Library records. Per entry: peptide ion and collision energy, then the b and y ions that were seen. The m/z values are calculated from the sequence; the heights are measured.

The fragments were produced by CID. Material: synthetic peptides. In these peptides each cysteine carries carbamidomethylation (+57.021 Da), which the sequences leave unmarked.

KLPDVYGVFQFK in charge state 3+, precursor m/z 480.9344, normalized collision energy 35
(147.11,95) = y1
(211.62,6) = y3++
(227.64,2) = b4++
(242.19,282) = b2
(277.17,127) = b5++
(285.16,1162) = y4++
(294.18,778) = y2
(334.69,1382) = y5++
(339.24,20) = b3
(358.70,2959) = b6++
(363.20,2142) = y6++
(387.21,2234) = b7++
(422.24,2412) = y3
(436.75,7417) = b8++
(444.73,3884) = y7++
(454.27,544) = b4
(494.27,87) = y8++
(510.28,1515) = b9++
(553.33,6436) = b5
(569.31,10000) = y4
(574.31,861) = b10++
(600.31,234) = y10++
(647.85,1163) = b11++
(656.85,70) = y11++
(668.38,1631) = y5
(716.40,2131) = b6
(725.40,5640) = y6
(773.42,2373) = b7
(872.49,615) = b8
(888.46,338) = y7
(1019.56,30) = b9
(1147.61,3) = b10

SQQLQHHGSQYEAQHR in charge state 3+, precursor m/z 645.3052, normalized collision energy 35
(175.12,21) = y1
(216.10,1969) = b2
(312.18,759) = y2
(320.66,37) = y5++
(344.16,1487) = b3
(361.68,69) = b6++
(402.19,168) = y6++
(430.21,476) = b7++
(440.24,1470) = y3
(457.24,2174) = b4
(458.72,1177) = b8++
(466.22,374) = y7++
(502.24,1937) = b9++
(509.74,454) = y8++
(511.27,4128) = y4
(538.25,2959) = y9++
(566.27,4570) = b10++
(585.30,315) = b5
(606.78,4370) = y10++
(640.32,2886) = y5
(675.31,5088) = y11++
(712.32,3518) = b12++
(722.36,1713) = b6
(739.34,2993) = y12++
(747.84,1313) = b13++
(795.88,10000) = y13++
(803.38,4143) = y6
(811.87,1946) = b14++
(859.91,8042) = y14++
(880.40,2172) = b15++
(916.44,280) = b8
(931.44,1185) = y7
(1003.47,326) = b9
(1018.47,689) = y8
(1075.49,1348) = y9
(1131.53,113) = b10
(1212.55,393) = y10
(1294.59,23) = b11
(1494.67,40) = b13

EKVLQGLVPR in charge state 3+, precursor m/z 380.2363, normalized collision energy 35
(136.59,239) = y2++
(175.12,120) = y1
(186.12,750) = y3++
(242.67,828) = y4++
(258.14,28) = b2
(271.18,1740) = y5++
(272.17,6489) = y2
(299.68,363) = b5++
(328.19,124) = b6++
(335.21,729) = y6++
(357.21,103) = b3
(371.24,10000) = y3
(384.73,16) = b7++
(391.75,184) = y7++
(434.27,302) = b8++
(441.28,152) = y8++
(470.30,324) = b4
(482.79,56) = b9++
(484.32,1059) = y4
(505.33,140) = y9++
(541.35,6025) = y5
(598.36,68) = b5
(655.38,120) = b6
(669.40,36) = y6
(768.46,52) = b7
(867.53,26) = b8

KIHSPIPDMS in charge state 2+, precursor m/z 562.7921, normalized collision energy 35
(237.09,689) = y2
(242.19,149) = b2
(282.17,2) = b5++
(338.71,215) = b6++
(352.12,86) = y3
(379.25,1677) = b3
(387.24,273) = b7++
(442.20,51) = y8++
(444.75,1802) = b8++
(449.17,7788) = y4
(466.28,877) = b4
(498.74,99) = y9++
(510.27,10000) = b9++
(659.31,1874) = y6
(676.41,8374) = b6
(746.34,1904) = y7
(773.47,180) = b7
(883.40,555) = y8
(888.49,1506) = b8
(996.48,147) = y9
(1019.53,201) = b9

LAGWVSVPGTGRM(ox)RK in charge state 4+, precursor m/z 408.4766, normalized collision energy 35
(147.11,82) = y1
(185.13,117) = b2
(202.79,25) = y4+++
(242.15,23) = b3
(303.21,14) = y2
(303.68,10) = y4++
(306.84,5117) = y8+++
(332.19,9) = y5++
(339.86,150) = y9+++
(368.87,163) = y10+++
(382.71,52) = y6++
(401.89,116) = y11+++
(411.22,2) = y7++
(428.23,62) = b4
(459.75,10000) = y8++
(463.92,38) = y12+++
(482.93,396) = y13+++
(495.60,88) = b14+++
(506.61,168) = y14+++
(509.28,278) = y9++
(527.30,151) = b5
(552.80,401) = y10++
(591.32,13) = b12++
(602.33,22) = y11++
(606.35,87) = y4
(614.33,325) = b6
(663.37,2) = y5
(695.37,233) = y12++
(713.40,478) = b7
(723.89,3) = y13++
(764.42,2) = y6
(810.45,4) = b8

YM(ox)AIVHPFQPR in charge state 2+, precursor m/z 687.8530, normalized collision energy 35
(272.17,1232) = y2
(311.11,875) = b2
(322.68,25) = y5++
(366.18,165) = b6++
(382.14,1689) = b3
(391.21,532) = y6++
(400.23,704) = y3
(440.74,525) = y7++
(488.24,513) = b8++
(495.23,1193) = b4
(497.29,498) = y8++
(532.80,1515) = y9++
(547.30,562) = y4
(552.27,264) = b9++
(594.30,1427) = b5
(606.32,1061) = y10++
(644.35,10000) = y5
(731.35,2671) = b6
(781.41,6919) = y6
(828.41,218) = b7
(880.48,3806) = y7
(975.48,402) = b8
(993.56,798) = y8
(1064.60,1722) = y9
(1103.53,1323) = b9
(1200.59,544) = b10

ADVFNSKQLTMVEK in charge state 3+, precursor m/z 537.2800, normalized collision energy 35
(187.07,1290) = b2
(188.12,88) = y3++
(253.64,51) = y4++
(276.16,125) = y2
(286.14,937) = b3
(304.16,166) = y5++
(360.70,564) = y6++
(375.22,276) = y3
(381.69,405) = b7++
(424.73,682) = y7++
(433.21,478) = b4
(445.72,1168) = b8++
(488.78,556) = y8++
(502.26,1982) = b9++
(506.26,1304) = y4
(532.29,261) = y9++
(547.25,575) = b5
(552.79,335) = b10++
(589.32,2976) = y10++
(607.31,2524) = y5
(618.31,663) = b11++
(634.28,324) = b6
(662.85,10000) = y11++
(712.38,7798) = y12++
(720.40,1285) = y6
(732.36,616) = b13++
(762.38,649) = b7
(769.90,1691) = y13++
(848.45,685) = y7
(890.44,1333) = b8
(976.55,59) = y8
(1003.52,43) = b9
(1104.57,97) = b10